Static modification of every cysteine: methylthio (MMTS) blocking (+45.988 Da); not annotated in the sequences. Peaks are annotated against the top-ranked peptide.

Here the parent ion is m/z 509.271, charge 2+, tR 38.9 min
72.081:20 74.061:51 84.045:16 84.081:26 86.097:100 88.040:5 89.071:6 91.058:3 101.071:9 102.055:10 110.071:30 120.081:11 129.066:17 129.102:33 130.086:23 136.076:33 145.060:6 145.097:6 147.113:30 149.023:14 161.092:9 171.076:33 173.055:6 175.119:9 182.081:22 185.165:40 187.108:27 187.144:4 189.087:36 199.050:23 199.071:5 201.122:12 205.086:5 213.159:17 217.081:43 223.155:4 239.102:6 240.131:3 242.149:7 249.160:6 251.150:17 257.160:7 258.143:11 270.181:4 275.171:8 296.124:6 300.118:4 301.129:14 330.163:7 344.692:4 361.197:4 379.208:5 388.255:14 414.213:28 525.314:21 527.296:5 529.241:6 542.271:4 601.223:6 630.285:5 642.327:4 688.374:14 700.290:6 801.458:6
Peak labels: y_1 at 147.113 | y_2 at 275.171 | y_3 at 388.255 | y_4 at 525.314 | y_5 at 688.374 | y_5++ at 344.692 | y_6 at 801.458 | b_2 at 217.081 | b_3 at 330.163 | b_5 at 630.285 | y_1-H2O at 129.102 | y_1-NH3 at 130.086 | y_2-H2O at 257.160 | y_2-NH3 at 258.143 | b_2-H2O at 199.071 | a_1 at 74.061 | a_2 at 189.087 | internal-HL-CO at 223.155 | internal-LQ at 242.149 | internal-HL at 251.150 | internal-YH at 301.129 | internal-HLQ at 379.208 | internal-LYH at 414.213 | internal-LYHL at 527.296 | internal-DLYH at 529.241 | internal-YHLQ at 542.271 | Q-NH3 immonium at 84.045 | K-NH3 immonium at 84.081 | L/I immonium at 86.097 | D immonium at 88.040 | Q immonium at 101.071 | H immonium at 110.071 | Y immonium at 136.076
Peptide matches: {"TDLYHLQK": "99%"}
Intensity explained: 64% | Source protein: Origin recognition complex subunit 3 (ORC3, Q9UBD5) | Organism: Homo sapiens | Order taken from the database: T1-D2

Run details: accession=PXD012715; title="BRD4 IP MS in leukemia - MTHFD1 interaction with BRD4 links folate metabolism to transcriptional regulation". The sample is from Homo sapiens. Experimental condition: material: nuclear extract of leukemia cells; extract: BRD4 immunopurification, on-bead digest. The digestion used trypsin. Instrument used: Q Exactive. Fragmentation used: HCD.